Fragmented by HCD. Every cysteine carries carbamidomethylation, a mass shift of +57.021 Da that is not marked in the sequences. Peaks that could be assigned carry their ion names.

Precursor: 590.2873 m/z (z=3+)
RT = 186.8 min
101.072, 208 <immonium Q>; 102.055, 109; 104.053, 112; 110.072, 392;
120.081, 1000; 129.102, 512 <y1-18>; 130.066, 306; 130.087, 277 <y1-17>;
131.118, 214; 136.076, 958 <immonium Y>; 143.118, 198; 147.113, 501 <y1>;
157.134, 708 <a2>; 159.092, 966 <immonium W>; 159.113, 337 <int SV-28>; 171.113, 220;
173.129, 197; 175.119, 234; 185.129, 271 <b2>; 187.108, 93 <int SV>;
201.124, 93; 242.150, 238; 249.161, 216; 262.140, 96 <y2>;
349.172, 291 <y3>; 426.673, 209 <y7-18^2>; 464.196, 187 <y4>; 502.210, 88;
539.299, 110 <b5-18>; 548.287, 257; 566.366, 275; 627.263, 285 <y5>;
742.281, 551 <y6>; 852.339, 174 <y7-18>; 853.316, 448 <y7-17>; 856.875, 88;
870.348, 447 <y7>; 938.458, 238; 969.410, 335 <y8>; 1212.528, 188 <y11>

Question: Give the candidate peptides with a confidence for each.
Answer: ALWSVGSVVQDYDSDK, 0.99

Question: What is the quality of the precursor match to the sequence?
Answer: Theoretical m/z = 590.2845, thus error = +4.8 ppm.